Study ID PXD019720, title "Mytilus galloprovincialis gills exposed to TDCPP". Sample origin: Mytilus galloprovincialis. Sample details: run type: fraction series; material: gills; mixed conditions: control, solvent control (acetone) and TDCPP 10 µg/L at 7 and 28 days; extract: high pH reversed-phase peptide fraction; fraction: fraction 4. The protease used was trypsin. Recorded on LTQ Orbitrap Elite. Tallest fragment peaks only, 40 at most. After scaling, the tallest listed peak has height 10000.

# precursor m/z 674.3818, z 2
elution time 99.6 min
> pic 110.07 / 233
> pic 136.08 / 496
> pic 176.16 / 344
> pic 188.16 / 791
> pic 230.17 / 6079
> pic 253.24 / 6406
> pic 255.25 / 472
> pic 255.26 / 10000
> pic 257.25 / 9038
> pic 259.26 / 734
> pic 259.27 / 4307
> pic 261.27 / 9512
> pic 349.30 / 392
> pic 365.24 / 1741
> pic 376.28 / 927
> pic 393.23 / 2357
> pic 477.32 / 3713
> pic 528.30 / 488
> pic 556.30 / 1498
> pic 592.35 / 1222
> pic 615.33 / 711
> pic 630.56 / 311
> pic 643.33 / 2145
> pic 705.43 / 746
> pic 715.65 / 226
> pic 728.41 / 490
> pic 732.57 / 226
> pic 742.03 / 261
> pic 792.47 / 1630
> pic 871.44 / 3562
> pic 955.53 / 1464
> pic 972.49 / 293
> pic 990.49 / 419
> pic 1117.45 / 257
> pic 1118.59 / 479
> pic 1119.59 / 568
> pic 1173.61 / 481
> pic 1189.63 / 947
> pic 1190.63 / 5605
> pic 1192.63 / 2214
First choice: (+229.16)-YYSIDTK(+229.16)
Reliability: confident, 99%
PTMs: a TMT 6/10/11-plex tag on the N-terminus and a TMT 6/10/11-plex tag on K7
Formula: C57[13C]8H100N10[15N]2O18
Precursor mass error: +0.2 ppm
Cleavages seen: 6 of 6
Protein: Alpha-galactosidase (MGAL_10B030164, A0A8B6FIB0)
Location: 111-117
Precursor neutral mass: 1346.749 Da
Peak identities: {"136.08": "Imm-Y", "230.17": "tag ion", "365.24": "a1", "376.28": "y1", "393.23": "b1", "477.32": "y2", "528.30": "a2", "556.30": "b2", "592.35": "y3", "615.33": "a3", "643.33": "b3", "705.43": "y4", "792.47": "y5", "871.44": "b5", "955.53": "y6", "972.49": "b6"}